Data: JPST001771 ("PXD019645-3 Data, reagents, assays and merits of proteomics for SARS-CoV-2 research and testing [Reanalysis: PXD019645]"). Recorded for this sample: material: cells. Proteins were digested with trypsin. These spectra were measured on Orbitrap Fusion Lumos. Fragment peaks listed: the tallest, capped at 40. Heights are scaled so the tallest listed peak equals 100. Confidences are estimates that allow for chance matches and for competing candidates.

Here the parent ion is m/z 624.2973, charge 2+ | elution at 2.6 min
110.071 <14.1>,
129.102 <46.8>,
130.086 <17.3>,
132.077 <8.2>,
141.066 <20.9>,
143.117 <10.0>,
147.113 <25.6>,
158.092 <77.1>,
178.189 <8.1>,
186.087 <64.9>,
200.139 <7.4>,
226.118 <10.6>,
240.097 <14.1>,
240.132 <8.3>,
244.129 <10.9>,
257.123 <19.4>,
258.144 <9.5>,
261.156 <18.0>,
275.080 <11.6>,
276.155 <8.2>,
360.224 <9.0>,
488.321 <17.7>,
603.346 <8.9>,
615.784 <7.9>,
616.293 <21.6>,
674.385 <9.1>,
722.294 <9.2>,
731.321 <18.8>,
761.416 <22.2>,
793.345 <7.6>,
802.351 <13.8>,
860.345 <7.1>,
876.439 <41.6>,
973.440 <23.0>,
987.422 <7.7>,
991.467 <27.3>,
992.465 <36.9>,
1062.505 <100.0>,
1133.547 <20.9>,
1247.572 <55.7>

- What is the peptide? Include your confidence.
  1) NAADDSADKVNK	confident

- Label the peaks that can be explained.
  y1-H2O at 129.10, y1-NH3 at 130.09, y1 at 147.11, a2 at 158.09, b2 at 186.09, b3-NH3 at 240.10, y2-NH3 at 244.13, b3 at 257.12, y2 at 261.16, y3 at 360.22, y4 at 488.32, y5 at 603.35, p-NH3 2+ at 615.78, y6 at 674.39, y7 at 761.42, y8 at 876.44, y9 at 991.47, y10 at 1062.51, y11 at 1133.55

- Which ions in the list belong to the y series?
  y1, y2, y3, y4, y5, y6, y7, y8, y9, y10 and y11.

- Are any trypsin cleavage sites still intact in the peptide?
  1: after K9.

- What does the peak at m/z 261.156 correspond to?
  The peak at m/z 261.156 is assigned to y2, which represents the last 2 residues (NK), charge 1+.

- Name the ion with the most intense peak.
  m/z: 1062.505 | Ion: y10 | Description: the last 10 residues (ADDSADKVNK), charge 1+